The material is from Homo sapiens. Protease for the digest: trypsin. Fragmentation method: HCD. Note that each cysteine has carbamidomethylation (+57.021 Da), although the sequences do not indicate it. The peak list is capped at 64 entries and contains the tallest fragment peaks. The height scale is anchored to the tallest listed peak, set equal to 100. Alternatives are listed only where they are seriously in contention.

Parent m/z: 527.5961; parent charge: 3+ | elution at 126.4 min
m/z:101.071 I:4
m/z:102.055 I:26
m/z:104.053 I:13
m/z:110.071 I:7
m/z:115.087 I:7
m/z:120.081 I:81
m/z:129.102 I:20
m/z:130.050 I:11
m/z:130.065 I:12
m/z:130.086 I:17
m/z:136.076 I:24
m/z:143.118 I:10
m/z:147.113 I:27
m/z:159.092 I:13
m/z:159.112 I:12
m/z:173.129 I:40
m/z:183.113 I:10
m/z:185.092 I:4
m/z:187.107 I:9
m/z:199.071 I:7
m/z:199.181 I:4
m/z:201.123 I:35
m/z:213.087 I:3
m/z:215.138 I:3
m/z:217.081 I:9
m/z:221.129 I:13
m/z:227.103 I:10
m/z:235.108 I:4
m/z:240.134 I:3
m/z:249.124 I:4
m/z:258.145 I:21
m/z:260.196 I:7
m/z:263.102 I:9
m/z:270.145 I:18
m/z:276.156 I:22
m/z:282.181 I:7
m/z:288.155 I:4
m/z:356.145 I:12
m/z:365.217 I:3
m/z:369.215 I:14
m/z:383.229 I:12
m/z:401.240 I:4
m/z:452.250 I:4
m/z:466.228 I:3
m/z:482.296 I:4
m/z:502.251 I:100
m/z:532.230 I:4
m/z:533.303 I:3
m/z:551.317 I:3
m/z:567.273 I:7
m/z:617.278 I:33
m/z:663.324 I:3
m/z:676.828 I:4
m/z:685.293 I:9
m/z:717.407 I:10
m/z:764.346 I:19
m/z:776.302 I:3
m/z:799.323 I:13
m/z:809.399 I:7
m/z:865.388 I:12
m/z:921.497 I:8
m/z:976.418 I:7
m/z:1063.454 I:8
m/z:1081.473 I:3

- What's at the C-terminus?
  Lysine (K)

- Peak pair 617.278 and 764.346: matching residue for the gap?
  The step is 147.068; phenylalanine (F) has residue mass 147.068 and matches it.

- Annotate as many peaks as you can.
  102.055: E immonium, 120.081: F immonium, 129.102: y1-H2O+, 130.086: y1-NH3+, 147.113: y1+, 159.112: internal SV-CO, 173.129: a2+, 183.113: b2-H2O+, 185.092: internal DP-CO, 187.107: internal SV, 199.071: internal SE-H2O, 201.123: b2+, 213.087: internal DP, 217.081: internal SE, 221.129: internal TF-CO, 227.103: internal PE, 235.108: internal FD-CO, 249.124: internal TF, 258.145: y2-H2O+, 263.102: internal FD, 270.145: internal SVT-H2O, 276.156: y2+, 282.181: b3-H2O+, 288.155: internal SVT, 356.145: internal PEE, 383.229: b4-H2O+, 401.240: b4+, 482.296: b5-H2O+, 502.251: y4+, 532.230: y9-H2O++, 617.278: y5+, 764.346: y6+, 865.388: y7+, 976.418: y8-H2O+, 1063.454: y9-H2O+, 1081.473: y9+

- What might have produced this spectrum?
  ISVTVSETFDPEEK [almost certain]

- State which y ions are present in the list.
  y1, y2, y4, y5, y6, y7 and y9.

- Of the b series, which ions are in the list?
  b2 and b4.